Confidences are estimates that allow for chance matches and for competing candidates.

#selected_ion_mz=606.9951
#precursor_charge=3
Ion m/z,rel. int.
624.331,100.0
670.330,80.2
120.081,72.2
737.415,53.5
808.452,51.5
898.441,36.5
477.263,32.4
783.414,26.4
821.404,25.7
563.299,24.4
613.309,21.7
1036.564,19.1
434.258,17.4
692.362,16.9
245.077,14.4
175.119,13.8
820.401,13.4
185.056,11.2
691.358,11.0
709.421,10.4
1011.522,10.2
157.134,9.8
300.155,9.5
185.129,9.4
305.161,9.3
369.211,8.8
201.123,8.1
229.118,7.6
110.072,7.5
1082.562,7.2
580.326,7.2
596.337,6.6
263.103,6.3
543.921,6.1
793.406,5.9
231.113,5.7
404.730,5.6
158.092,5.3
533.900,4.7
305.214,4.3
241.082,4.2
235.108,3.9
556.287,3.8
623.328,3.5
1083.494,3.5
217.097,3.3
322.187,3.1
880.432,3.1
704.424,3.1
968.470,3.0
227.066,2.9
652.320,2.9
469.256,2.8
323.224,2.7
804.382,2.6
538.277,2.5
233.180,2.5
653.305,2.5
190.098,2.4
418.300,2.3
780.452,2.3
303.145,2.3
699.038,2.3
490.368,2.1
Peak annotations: imm(F) = 120.081, int IA-CO = 157.134, y1-NH3 = 158.092, y1 = 175.119, int IA = 185.129, int LD-CO = 201.123, int SF-H2O = 217.097, int LD = 229.118, int SF = 235.108, int DF = 263.103, int ALD = 300.155, y2-NH3 = 305.161, cleaved tag = 305.214, y2 = 322.187, y3 = 469.256, b2 = 477.263, y4-H2O = 538.277, y4 = 556.287, a3 = 596.337, y5 = 613.309, b3 = 624.331, y6-H2O = 652.320, y6-NH3 = 653.305, y6 = 670.330, a4 = 709.421, b4 = 737.415, a5 = 780.452, y7 = 783.414, b5 = 808.452, y8-H2O = 880.432, y8 = 898.441, y9 = 1011.522, b7 = 1036.564, y10 = 1082.562
Possible sequences:
- [TMTpro]-GDFIALDLGGSFFR (99%)
Modifications: a TMTpro tag on the N-terminus; Chemical formula: C79[13C]7H128N18[15N]2O23; Precursor mass error: -0.1 ppm; Share of listed intensity explained: 74%; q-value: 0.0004; Species: Python bivittatus; Stretches of unproven order: G1-D2

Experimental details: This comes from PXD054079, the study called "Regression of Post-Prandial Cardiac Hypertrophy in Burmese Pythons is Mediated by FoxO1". Origin (species): Python bivittatus. Sample details: material: heart ventricle tissue; mixed: pooled feeding timepoints (TMT multiplex). The proteins had been digested by trypsin. Mass spectrometer: Q Exactive HF-X. Fragment peaks have been charge-reduced to 1+ wherever their charge could be determined.